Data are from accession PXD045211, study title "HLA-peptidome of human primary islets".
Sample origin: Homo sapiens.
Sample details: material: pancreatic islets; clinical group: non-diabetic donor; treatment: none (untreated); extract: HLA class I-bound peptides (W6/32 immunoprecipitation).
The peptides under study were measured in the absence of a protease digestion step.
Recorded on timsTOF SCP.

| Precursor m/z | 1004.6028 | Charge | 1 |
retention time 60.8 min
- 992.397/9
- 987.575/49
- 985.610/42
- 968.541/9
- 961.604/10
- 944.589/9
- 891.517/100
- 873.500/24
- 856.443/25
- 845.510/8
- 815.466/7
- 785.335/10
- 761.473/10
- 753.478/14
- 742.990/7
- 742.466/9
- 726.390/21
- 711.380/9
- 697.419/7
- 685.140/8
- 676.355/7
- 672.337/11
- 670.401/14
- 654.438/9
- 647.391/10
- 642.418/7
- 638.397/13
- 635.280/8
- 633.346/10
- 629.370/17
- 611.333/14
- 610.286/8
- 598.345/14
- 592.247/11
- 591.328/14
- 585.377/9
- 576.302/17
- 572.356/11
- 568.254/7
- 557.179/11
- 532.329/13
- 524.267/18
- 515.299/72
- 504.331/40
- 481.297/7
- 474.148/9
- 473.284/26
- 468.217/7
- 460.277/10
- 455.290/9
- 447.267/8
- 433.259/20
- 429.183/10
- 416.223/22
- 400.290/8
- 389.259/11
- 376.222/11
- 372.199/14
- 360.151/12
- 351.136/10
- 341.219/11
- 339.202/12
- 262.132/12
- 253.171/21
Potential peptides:
#1 YVLPRLML (95%)
Chemical formula: C48H81N11O10S
Explained intensity: 23%
Bonds covered: 5 of 7
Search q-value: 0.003
From protein: Son of sevenless homolog 2 (SOS2, Q07890)
Organism: Homo sapiens
Neutral mass: 1003.596 Da
Order not fixed by the main ion series: Y1-L3
Peaks accounted for:
m/z 532.329: y4
m/z 376.222: b3 +YVL
m/z 473.284: b4 +P
m/z 629.370: b5 +R
m/z 742.466: b6 +L
m/z 873.500: b7 +M
m/z 515.299: y4-NH3
m/z 845.510: a7
m/z 987.575: p-NH3